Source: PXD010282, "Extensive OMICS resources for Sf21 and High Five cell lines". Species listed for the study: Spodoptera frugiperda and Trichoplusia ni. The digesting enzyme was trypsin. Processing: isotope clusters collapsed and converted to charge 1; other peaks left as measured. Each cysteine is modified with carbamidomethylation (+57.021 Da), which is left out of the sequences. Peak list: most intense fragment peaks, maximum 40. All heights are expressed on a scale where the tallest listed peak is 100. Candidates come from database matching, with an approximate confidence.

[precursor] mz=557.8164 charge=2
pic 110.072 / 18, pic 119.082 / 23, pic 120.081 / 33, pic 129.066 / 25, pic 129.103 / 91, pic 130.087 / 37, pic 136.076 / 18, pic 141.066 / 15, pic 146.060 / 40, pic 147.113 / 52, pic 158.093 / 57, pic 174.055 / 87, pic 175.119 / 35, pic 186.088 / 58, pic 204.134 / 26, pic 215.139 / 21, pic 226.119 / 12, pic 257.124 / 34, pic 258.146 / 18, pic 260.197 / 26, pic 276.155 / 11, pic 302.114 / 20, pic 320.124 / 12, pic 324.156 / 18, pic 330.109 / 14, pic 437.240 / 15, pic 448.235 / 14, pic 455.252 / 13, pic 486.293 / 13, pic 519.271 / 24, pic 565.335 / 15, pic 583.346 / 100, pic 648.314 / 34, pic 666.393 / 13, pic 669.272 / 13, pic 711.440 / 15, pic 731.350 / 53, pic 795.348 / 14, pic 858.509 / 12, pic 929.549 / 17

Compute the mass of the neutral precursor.
Taking the proton mass 1.00728 off the m/z and then multiplying by 2 gives 1113.618 Da.

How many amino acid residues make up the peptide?
10 residues in total.

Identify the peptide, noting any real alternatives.
#1 NAAFKPPEIK [0.99]

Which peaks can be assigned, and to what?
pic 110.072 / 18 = ?, pic 119.082 / 23 = ?, pic 120.081 / 33 = imm F, pic 129.066 / 25 = ?, pic 129.103 / 91 = y1-H2O, pic 130.087 / 37 = y1-NH3, pic 136.076 / 18 = ?, pic 141.066 / 15 = ?, pic 146.060 / 40 = ?, pic 147.113 / 52 = y1, pic 158.093 / 57 = a2, pic 174.055 / 87 = ?, pic 175.119 / 35 = ?, pic 186.088 / 58 = b2, pic 204.134 / 26 = ?, pic 215.139 / 21 = ?, pic 226.119 / 12 = ?, pic 257.124 / 34 = b3, pic 258.146 / 18 = ?, pic 260.197 / 26 = y2, pic 276.155 / 11 = ?, pic 302.114 / 20 = ?, pic 320.124 / 12 = ?, pic 324.156 / 18 = internal PPE, pic 330.109 / 14 = ?, pic 437.240 / 15 = internal PPEI, pic 448.235 / 14 = ?, pic 455.252 / 13 = ?, pic 486.293 / 13 = y4, pic 519.271 / 24 = ?, pic 565.335 / 15 = y5-H2O, pic 583.346 / 100 = y5, pic 648.314 / 34 = ?, pic 666.393 / 13 = ?, pic 669.272 / 13 = ?, pic 711.440 / 15 = y6, pic 731.350 / 53 = ?, pic 795.348 / 14 = ?, pic 858.509 / 12 = y7, pic 929.549 / 17 = y8

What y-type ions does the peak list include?
y1, y2, y4, y5, y6, y7 and y8.